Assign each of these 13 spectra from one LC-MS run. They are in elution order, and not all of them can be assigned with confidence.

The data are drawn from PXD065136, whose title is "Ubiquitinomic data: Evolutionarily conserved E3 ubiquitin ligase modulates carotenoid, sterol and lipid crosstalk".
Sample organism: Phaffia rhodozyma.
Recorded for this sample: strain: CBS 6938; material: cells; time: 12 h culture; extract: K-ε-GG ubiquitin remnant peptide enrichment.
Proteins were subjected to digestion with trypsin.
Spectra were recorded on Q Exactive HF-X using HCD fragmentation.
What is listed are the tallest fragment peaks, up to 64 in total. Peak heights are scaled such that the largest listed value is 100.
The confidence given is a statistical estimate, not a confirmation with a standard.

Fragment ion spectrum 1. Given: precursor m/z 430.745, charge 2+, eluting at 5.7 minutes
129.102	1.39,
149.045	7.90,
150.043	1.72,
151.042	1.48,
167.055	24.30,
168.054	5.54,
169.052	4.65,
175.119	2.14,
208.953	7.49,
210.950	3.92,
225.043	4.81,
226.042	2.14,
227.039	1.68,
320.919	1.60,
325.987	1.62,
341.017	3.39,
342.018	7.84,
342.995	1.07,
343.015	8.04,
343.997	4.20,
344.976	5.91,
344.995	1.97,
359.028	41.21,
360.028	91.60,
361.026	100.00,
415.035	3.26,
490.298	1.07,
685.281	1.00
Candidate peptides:
1. ADALK(gg)TK | 35%
2. ADALKTK(gg) | 25%
Observed mass: 859.475 Da
Assignments (best match):
ion	m/z
y1-H2O	129.10
y3	490.30

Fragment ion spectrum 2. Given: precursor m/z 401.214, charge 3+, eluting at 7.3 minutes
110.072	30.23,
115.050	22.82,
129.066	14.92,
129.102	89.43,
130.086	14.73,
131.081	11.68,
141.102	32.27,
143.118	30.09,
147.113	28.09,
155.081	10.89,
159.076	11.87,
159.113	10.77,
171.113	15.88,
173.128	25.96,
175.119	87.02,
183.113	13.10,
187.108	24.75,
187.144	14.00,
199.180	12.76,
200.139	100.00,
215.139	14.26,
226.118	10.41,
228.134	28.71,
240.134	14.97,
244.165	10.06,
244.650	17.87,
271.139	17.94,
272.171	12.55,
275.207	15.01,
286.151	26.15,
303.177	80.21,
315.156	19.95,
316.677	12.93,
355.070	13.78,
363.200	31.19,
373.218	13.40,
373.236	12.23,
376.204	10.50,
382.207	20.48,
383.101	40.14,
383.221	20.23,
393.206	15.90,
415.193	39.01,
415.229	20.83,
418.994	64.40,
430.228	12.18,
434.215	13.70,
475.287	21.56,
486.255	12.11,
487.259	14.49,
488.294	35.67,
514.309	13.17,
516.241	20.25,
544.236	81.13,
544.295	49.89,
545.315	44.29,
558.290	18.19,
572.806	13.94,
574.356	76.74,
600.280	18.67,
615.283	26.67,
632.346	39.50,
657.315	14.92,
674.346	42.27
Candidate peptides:
1. REEELK(gg)QR | 99%
Taxon: Phaffia rhodozyma; Observed mass: 1200.620 Da
Assignments:
ion	m/z
y1	175.12
b2	286.15
y2	303.18
b3	415.19
a4	516.24
b4	544.24
y3	545.32
b5	657.32

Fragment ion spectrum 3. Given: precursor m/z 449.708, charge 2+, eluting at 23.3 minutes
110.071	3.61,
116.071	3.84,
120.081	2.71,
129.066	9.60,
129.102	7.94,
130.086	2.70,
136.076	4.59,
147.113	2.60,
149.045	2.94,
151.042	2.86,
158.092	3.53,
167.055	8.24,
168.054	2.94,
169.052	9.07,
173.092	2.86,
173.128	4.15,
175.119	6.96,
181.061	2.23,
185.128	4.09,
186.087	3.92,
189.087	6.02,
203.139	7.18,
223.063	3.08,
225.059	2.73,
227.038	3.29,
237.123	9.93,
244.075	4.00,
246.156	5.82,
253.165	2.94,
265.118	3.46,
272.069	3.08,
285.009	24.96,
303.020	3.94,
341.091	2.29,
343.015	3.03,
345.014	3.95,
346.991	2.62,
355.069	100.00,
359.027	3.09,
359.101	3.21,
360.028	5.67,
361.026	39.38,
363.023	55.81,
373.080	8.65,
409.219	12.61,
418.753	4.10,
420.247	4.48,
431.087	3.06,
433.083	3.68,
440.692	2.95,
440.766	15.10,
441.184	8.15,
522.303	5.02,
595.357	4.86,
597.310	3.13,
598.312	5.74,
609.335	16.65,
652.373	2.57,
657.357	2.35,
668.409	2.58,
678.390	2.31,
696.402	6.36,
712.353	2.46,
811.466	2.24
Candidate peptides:
1. EC(cam)SLYAR | 90%
Taxon: Phaffia rhodozyma; Observed mass: 897.401 Da
Assignments:
ion	m/z
imm(Y)	136.08
y1-NH3	158.09
y1	175.12
y2	246.16
b2-H2O	272.07
b3-H2O	359.10
y3	409.22
y4	522.30
y5	609.34

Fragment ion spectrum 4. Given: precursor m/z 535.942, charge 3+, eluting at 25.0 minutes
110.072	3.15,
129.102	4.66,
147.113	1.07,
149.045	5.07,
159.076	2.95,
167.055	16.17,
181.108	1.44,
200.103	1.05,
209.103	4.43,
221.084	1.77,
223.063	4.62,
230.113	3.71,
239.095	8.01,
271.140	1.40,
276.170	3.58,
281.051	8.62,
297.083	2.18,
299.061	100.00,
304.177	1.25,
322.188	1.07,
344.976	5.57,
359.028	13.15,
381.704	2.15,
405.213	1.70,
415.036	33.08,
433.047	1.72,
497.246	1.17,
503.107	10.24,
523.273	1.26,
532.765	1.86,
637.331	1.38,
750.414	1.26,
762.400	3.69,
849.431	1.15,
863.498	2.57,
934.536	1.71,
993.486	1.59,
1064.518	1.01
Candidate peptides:
1. TGAAAGLAGSSPAAHNPR | 90%
Taxon: Phaffia rhodozyma; Observed mass: 1604.804 Da
Assignments:
ion	m/z
imm(H)	110.07
b2	159.08
b3	230.11
y7²⁺	381.70
y10²⁺	497.25
y4	523.27
y11²⁺	532.77
y7	762.40
y8	849.43
y10	993.49
y11	1064.52
Probable second peptide in the scan: HALIYAGAQK, 2+, precursor 536.30. Ions: y1 147.11, b2 209.10, b3 322.19, y6 637.33, y7 750.41, y8 863.50, y9 934.54

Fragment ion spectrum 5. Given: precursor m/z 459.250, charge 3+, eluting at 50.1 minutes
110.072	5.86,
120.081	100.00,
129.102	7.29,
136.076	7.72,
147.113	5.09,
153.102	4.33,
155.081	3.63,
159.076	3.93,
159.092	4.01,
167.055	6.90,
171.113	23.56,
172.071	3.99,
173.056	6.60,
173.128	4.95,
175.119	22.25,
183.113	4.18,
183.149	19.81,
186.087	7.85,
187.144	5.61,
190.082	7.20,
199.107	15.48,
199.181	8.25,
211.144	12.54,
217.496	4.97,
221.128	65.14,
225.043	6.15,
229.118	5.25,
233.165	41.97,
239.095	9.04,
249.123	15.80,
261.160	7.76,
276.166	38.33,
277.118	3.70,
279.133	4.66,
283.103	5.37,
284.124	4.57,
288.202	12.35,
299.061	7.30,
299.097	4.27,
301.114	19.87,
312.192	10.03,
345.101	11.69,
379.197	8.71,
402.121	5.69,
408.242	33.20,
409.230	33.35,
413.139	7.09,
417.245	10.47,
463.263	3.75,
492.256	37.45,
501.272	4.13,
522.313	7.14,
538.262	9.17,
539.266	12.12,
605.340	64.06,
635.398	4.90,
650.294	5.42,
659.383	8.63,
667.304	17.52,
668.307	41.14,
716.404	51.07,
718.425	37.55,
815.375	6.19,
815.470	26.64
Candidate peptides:
1. FLDGQVGK(gg)EIR | 99%
Observed mass: 1374.728 Da
Assignments:
ion	m/z
imm(F)	120.08
y1	175.12
a2	233.17
b2	261.16
y2	288.20
DGQ internal	301.11
y6²⁺	408.24
y3	417.25
y7-H2O²⁺	463.26
y4	659.38
y5	716.40
y6	815.47

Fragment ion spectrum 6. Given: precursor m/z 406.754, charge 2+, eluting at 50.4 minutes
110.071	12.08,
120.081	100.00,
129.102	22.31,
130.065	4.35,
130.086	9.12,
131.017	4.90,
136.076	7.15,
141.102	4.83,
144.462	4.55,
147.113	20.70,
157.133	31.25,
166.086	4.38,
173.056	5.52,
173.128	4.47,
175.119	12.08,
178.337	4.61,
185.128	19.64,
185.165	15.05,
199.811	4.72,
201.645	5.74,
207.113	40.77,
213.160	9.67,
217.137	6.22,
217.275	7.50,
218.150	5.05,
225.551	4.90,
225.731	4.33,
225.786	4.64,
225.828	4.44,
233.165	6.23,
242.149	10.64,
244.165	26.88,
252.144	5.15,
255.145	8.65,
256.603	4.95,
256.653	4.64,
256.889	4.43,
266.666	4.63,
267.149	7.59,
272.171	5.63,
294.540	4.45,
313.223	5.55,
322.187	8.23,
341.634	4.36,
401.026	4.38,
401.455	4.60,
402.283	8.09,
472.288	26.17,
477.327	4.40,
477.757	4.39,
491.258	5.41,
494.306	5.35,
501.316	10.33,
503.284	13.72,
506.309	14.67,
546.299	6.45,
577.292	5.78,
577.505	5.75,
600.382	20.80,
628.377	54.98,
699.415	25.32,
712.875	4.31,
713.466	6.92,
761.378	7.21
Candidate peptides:
1. LAGVSIPR | 99%
Taxon: Phaffia rhodozyma; Observed mass: 811.493 Da
Assignments:
ion	m/z
a2	157.13
y1	175.12
b2	185.13
b3	242.15
y2-NH3	255.15
y2	272.17
y4	472.29
y6	628.38
y7	699.42

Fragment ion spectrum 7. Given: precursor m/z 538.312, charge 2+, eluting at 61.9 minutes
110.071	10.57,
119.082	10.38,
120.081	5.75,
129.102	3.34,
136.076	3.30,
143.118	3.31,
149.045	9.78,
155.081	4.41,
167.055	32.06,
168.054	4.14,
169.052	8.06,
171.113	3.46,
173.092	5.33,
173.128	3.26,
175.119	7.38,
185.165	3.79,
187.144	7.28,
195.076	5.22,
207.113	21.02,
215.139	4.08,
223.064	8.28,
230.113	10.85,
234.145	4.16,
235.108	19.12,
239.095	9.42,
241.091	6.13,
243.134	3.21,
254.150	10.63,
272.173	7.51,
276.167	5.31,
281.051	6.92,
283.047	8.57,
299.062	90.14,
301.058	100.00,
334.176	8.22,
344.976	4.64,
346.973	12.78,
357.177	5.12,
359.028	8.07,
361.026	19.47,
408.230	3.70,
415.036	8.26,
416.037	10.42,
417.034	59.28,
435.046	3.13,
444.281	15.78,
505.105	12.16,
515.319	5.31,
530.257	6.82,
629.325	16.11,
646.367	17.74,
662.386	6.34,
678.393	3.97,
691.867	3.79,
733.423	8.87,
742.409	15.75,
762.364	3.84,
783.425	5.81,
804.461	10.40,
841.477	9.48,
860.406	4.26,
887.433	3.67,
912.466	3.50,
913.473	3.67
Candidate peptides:
1. ATVAAFAPLSK | 90%
Taxon: Phaffia rhodozyma; Observed mass: 1074.609 Da
Assignments:
ion	m/z
imm(F)	120.08
y1-H2O	129.10
b2-H2O	155.08
b2	173.09
y2	234.15
b3-H2O	254.15
y4	444.28
y5	515.32
y6	662.39
y7	733.42
y8	804.46
Probable second peptide in the scan: SFVIVEEPR, 2+, precursor 538.29. Ions: y1 175.12, b2 235.11, y2 272.17, b3 334.18, y4 530.26, y5 629.33, y6 742.41, y7 841.48

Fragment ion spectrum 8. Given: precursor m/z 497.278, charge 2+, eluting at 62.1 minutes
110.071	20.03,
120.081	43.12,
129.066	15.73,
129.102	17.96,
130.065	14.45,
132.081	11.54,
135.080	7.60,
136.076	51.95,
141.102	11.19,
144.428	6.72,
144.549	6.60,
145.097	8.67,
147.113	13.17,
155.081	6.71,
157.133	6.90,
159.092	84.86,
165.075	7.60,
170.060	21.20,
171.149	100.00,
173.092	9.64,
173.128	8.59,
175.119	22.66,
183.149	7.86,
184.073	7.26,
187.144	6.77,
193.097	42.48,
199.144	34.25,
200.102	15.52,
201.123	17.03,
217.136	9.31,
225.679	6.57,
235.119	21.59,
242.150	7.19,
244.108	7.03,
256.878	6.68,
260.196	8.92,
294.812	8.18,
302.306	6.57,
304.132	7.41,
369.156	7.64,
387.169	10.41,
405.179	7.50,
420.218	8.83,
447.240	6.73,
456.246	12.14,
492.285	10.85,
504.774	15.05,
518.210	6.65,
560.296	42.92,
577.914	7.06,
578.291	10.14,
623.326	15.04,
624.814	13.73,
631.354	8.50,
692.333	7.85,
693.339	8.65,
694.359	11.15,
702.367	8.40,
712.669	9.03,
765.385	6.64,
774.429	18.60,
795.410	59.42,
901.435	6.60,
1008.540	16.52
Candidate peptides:
1. VVTAMTMLK | 99%
Taxon: Phaffia rhodozyma; Observed mass: 992.541 Da
Assignments:
ion	m/z
y1-H2O	129.10
y1	147.11
a2	171.15
b2	199.14
y2	260.20
TAM internal	304.13
TAMT internal	405.18
y4	492.29
y5	623.33
y6	694.36
y7	795.41

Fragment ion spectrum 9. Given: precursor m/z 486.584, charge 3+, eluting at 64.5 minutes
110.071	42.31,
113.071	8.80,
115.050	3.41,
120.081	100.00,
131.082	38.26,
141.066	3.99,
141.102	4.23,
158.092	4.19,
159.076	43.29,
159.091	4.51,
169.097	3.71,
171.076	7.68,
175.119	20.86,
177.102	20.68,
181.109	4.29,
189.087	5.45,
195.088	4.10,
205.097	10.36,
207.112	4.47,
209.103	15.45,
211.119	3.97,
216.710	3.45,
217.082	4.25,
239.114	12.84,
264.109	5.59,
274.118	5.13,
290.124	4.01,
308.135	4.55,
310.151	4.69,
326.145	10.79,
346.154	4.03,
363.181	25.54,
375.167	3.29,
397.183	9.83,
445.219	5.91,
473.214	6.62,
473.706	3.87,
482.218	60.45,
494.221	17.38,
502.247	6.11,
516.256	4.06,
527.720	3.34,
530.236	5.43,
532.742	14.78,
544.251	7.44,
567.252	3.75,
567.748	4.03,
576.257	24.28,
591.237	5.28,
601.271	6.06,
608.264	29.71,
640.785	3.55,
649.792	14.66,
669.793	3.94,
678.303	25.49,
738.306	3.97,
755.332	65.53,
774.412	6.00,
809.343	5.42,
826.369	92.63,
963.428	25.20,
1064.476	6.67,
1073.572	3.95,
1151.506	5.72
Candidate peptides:
1. TDPAWIDLK(gg)ER | 90%
Taxon: Phaffia rhodozyma; Observed mass: 1456.730 Da
Assignments:
ion	m/z
y1-NH3	158.09
imm(W)	159.09
y1	175.12
a2	189.09
b2	217.08
y5	774.41
y7	1073.57
Probable second peptide in the scan: TGFSTHAFNMGMR, 3+, precursor 486.22. Ions: b2 159.08, y3 363.18, b5 494.22, y5 608.26, y6 755.33, y7 826.37, b9 963.43, y9 1064.48, y10 1151.51

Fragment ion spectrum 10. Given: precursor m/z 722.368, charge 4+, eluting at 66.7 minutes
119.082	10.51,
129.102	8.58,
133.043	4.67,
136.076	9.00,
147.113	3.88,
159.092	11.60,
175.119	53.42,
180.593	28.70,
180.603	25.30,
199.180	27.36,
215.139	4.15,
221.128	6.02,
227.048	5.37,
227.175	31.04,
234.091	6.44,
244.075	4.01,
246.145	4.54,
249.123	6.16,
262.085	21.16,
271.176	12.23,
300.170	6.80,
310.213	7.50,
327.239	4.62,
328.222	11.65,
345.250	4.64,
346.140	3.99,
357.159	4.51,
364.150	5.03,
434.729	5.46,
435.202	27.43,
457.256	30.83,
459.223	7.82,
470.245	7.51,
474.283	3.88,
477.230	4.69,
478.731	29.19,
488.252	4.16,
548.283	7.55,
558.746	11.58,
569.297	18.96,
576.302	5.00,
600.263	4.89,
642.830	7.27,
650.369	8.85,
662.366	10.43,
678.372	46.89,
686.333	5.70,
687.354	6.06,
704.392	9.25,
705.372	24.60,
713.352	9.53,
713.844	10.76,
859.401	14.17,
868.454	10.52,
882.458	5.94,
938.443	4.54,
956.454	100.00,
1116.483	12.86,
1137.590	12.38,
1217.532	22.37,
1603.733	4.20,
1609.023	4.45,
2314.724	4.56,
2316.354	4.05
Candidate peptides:
1. EALKEDPVYK(gg)DVTFPTAPHTEVSAK | 90%
Taxon: Phaffia rhodozyma; Observed mass: 2885.443 Da
Assignments:
ion	m/z
y1-H2O	129.10
imm(Y)	136.08
y1	147.11
y8²⁺	434.73
y9²⁺	470.25
y11²⁺	569.30
y12²⁺	642.83
b6	686.33
y8	868.45
b8	882.46
y11	1137.59
Probable second peptide in the scan: ILTC(cam)PPTYGMYK, 2+, precursor 722.35. Ions: b2 227.18, b3 328.22, b4 488.25, y7 859.40, y8 956.45, y9 1116.48, y10 1217.53

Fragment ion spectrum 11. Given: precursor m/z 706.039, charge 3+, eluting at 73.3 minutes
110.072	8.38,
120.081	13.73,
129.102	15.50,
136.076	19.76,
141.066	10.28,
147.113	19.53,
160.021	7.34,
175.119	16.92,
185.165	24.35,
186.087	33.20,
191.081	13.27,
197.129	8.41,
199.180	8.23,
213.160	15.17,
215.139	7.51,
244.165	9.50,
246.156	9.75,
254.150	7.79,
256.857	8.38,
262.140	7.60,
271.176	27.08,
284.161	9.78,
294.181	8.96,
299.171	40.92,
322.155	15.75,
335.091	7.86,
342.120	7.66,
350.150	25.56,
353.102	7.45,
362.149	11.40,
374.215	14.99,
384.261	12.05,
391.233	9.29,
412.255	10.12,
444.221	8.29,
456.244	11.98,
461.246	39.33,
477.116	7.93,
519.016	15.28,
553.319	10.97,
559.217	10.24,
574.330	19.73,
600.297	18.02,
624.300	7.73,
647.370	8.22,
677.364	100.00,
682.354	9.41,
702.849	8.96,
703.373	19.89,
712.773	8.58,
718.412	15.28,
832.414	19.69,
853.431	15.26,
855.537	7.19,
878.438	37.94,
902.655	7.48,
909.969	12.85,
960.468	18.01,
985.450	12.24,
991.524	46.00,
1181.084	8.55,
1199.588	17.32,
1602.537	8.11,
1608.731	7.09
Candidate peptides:
1. GGALLTSLSNK(gg)QEEISGAAR | 99%
Taxon: Phaffia rhodozyma; Observed mass: 2115.095 Da
Assignments:
ion	m/z
y1	175.12
b3	186.09
y2	246.16
a4	271.18
b4	299.17
y4	374.22
a5	384.26
b5	412.26
y5-NH3	444.22
y5	461.25
y6	574.33
y7	703.37
y8	832.41
y9	960.47

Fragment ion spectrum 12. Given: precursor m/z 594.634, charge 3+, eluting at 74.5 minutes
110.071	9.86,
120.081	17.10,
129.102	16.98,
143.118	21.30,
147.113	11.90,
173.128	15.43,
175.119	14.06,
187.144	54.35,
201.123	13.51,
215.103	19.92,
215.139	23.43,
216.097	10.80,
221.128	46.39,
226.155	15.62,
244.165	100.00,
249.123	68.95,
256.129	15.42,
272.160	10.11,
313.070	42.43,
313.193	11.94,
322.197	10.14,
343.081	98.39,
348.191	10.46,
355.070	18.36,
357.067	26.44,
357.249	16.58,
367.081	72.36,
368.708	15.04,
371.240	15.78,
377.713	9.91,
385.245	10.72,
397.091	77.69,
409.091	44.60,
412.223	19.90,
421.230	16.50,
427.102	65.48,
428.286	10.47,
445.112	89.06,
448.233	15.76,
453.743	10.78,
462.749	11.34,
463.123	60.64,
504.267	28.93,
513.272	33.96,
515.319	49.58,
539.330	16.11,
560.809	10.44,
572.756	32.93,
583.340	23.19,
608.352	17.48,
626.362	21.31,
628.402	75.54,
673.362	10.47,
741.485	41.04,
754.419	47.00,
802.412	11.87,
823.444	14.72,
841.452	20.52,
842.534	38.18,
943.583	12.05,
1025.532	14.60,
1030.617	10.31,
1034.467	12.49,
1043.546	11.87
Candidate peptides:
1. GIITYSISQNEQAAMR | 90%
Taxon: Phaffia rhodozyma; Observed mass: 1780.880 Da
Assignments:
ion	m/z
a2	143.12
y1	175.12
a4	357.25
b4	385.25
y4	448.23
y9	1034.47

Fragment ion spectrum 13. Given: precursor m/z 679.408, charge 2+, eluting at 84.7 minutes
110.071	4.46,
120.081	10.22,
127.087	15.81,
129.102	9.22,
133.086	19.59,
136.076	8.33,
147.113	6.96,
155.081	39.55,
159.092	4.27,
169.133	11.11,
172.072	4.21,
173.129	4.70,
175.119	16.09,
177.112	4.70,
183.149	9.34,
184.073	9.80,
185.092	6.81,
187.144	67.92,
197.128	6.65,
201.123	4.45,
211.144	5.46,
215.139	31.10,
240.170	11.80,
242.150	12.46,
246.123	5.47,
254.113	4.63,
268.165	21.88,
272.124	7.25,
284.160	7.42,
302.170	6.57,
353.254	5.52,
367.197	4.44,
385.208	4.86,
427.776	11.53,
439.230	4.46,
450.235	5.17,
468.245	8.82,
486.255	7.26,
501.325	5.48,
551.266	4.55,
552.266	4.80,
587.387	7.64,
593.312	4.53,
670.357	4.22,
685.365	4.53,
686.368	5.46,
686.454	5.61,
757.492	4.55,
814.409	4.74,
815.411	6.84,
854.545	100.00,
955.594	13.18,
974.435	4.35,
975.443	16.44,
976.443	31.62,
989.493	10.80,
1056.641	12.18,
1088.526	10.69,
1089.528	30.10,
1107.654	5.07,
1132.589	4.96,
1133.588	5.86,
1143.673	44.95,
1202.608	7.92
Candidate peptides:
1. TLSTTPAVLSLVR | 99%
Taxon: Phaffia rhodozyma; Observed mass: 1356.801 Da
Assignments:
ion	m/z
LS-CO internal	173.13
y1	175.12
a2	187.14
b2-H2O	197.13
LS internal	201.12
b2	215.14
PAV internal	268.17
b3-H2O	284.16
b3	302.17
b4-H2O	385.21
y8²⁺	427.78
b5-H2O	486.26
y5	587.39
y6	686.45
y7	757.49
y8	854.55
y9	955.59
y10	1056.64
y11	1143.67